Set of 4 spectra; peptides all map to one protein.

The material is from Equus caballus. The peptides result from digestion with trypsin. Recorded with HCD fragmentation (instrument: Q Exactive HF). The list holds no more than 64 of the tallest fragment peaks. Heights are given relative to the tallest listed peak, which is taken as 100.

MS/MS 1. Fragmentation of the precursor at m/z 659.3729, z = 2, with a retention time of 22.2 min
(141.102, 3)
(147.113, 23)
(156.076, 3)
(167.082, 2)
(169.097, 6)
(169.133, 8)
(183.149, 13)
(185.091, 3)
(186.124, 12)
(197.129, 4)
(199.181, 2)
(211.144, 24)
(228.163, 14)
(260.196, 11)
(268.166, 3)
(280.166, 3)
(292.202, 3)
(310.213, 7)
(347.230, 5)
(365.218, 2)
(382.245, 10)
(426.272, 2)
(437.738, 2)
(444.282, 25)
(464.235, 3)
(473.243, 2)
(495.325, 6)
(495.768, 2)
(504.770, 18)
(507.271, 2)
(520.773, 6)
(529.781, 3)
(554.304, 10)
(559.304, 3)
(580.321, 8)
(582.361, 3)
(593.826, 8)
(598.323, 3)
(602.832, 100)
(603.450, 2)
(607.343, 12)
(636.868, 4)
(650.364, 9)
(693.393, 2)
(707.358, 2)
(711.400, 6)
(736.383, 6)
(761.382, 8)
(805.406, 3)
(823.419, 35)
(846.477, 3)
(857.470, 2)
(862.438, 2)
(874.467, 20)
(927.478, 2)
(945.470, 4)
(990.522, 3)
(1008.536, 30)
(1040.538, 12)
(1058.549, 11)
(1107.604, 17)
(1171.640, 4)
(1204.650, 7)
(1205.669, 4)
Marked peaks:
y1	147.113
int(PS-18)	167.082
int(PV-28)	169.133
a2	183.149
int(PS)	185.091
int(PV)	197.129
b2	211.144
y2	260.196
b3-18	292.202
b3	310.213
y3	347.230
int(PVK[Carbamidomethyl])	382.245
y4-18	426.272
b7^2	437.738
y4	444.282
b4	495.325
y8-18^2	495.768
y8^2	504.770
b9-18^2	520.773
b9^2	529.781
y9^2	554.304
b5	582.361
y10-18^2	593.826
int(PVK[Carbamidomethyl]SE)	598.323
y10^2	602.832
y5	607.343
parent-18^2	650.364
b6-18	693.393
b6	711.400
y6	736.383
int(PVK[Carbamidomethyl]SEY)	761.382
y7-18	805.406
y7	823.419
a7	846.477
b7	874.467
y8-18	990.522
y8	1008.536
b9-18	1040.538
b9	1058.549
y9	1107.604
b10	1171.640
y10	1204.650
Best candidate: LPVK[Carbamidomethyl]SEYPSIK (90%)

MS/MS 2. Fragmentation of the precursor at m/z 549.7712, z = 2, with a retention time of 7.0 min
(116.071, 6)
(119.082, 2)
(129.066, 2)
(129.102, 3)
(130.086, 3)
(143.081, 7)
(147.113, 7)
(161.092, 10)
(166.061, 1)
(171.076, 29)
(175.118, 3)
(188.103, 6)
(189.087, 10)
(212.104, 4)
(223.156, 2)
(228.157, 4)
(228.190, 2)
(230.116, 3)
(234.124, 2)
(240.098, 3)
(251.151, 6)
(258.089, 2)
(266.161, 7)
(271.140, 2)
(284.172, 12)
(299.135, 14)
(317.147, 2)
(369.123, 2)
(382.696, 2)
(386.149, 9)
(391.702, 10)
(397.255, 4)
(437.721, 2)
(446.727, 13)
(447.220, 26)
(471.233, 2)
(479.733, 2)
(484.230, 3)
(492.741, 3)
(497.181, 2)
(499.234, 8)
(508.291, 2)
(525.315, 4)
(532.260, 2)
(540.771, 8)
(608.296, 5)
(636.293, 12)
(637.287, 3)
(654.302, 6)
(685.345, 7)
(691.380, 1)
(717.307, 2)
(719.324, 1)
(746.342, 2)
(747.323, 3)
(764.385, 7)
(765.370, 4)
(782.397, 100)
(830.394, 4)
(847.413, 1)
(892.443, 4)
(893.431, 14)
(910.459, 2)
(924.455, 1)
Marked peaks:
y1-18	129.102
y1-17	130.086
y1	147.113
a2	161.092
b2-18	171.076
b2	189.087
int(TQ-18)	212.104
int(LH-28)	223.156
int(TQ)	230.116
int(LH)	251.151
int(PC[Carbamidomethyl])	258.089
y2-18	266.161
y2	284.172
b3-18	299.135
b3	317.147
int(QPC[Carbamidomethyl])	386.149
y6^2	391.702
y3	397.255
y7-17^2	447.220
int(PC[Carbamidomethyl]QL)	499.234
y4-17	508.291
y4	525.315
parent-18^2	540.771
int(PC[Carbamidomethyl]QLH)	636.293
y5	685.345
y6-17	765.370
y6	782.397
y7-17	893.431
y7	910.459
Best candidate: STQPC[Carbamidomethyl]QLHK (99%)

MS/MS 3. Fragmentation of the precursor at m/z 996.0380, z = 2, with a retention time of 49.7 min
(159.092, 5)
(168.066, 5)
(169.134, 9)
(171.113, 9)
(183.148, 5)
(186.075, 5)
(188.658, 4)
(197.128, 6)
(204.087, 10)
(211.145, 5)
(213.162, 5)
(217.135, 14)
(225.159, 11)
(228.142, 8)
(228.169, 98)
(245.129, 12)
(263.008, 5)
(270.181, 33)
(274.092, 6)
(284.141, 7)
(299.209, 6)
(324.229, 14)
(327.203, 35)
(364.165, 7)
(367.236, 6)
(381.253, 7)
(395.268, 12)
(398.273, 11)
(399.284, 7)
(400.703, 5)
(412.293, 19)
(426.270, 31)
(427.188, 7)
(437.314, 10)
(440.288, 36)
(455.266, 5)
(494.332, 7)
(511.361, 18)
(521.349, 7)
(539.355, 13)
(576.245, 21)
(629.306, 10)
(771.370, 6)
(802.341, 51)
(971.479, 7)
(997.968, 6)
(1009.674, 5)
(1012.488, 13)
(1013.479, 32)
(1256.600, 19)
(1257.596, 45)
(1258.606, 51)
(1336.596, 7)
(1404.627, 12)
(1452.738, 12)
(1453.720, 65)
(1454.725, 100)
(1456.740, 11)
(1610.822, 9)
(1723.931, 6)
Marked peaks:
b2	171.113
b3	270.181
y3	364.165
int(LGVP)	367.236
a5	412.293
b5	440.288
int(PFPI)	455.266
a6	511.361
b6-18	521.349
b6	539.355
y5	576.245
y7	802.341
y9	1012.488
y11	1256.600
Best candidate: GIVLGVPVPFPIPEPDGC[Carbamidomethyl]K (98%)

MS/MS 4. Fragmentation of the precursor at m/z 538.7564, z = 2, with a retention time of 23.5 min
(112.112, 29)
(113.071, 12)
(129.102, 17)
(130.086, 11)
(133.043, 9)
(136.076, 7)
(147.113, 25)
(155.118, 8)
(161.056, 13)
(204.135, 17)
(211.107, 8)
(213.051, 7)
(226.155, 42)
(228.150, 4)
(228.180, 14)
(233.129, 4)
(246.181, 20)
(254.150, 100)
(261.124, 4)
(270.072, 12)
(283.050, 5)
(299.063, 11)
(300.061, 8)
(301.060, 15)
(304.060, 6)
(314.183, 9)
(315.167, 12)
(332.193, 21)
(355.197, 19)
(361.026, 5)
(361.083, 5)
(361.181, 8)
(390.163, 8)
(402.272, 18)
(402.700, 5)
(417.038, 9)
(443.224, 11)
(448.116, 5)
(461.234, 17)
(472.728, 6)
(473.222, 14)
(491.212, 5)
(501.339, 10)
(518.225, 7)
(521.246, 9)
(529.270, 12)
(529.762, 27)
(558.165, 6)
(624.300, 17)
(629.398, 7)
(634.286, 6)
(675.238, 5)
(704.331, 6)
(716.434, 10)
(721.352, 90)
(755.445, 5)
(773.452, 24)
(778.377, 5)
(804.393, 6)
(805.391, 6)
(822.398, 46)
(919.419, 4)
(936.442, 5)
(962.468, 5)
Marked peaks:
y1-18	129.102
y1-17	130.086
C(cam) immonium	133.043
y1	147.113
y2	246.181
b2	304.060
b3	361.083
y4	402.272
b4	448.116
y5	501.339
b5-18	558.165
y6	629.398
b6	675.238
y7	716.434
y8-18	755.445
y8	773.452
Best candidate: [Formyl]-DC[Carbamidomethyl]GSQVGVVK (90%)

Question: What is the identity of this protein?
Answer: NPC intracellular cholesterol transporter 2 (NPC2, F7CIW5).

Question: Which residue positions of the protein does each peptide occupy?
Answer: DCGSQVGVVK (26-35), STQPCQLHK (43-51), GIVLGVPVPFPIPEPDGCK (76-94), LPVKSEYPSIK (113-123).

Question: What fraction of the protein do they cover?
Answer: The covered part amounts to 49 of 172 residues (28%).